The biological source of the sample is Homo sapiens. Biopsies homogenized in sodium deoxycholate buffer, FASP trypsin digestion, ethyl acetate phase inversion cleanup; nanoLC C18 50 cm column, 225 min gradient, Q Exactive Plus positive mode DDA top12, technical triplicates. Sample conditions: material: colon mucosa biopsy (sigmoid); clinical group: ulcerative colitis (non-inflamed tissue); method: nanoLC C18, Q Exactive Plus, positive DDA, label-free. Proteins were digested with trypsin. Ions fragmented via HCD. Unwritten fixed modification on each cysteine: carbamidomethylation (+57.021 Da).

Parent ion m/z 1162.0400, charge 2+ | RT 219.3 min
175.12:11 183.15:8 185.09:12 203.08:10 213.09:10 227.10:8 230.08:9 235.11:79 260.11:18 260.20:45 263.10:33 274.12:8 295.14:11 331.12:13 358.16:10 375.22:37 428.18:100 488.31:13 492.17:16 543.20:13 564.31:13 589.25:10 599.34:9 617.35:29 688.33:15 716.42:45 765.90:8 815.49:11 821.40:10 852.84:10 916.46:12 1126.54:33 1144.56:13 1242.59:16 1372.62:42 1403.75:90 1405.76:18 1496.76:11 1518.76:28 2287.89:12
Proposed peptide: DFNDPSQDPDFTQVVELDLK at M+1
Est. probability: 0.75
Competing matches: DFNDPSQ[+0.9840]DPDFTQVVELDLK, probability 0.15
Observed mass: 2322.065 Da (M+1 peak)
Fragment ions under the best match: 185.09 [internal PS] | 213.09 [internal DP] | 230.08 [internal ND] | 235.11 [a2+] | 260.20 [y2+] | 263.10 [b2+] | 331.12 [internal SQD] | 358.16 [internal ELD] | 375.22 [y3+] | 428.18 [internal DPSQ] | 488.31 [y4+] | 492.17 [b4+] | 599.34 [y5-H2O+] | 617.35 [y5+] | 688.33 [internal PDFTQV] | 716.42 [y6+] | 815.49 [y7+] | 1403.75 [y12+] | 1518.76 [y13+]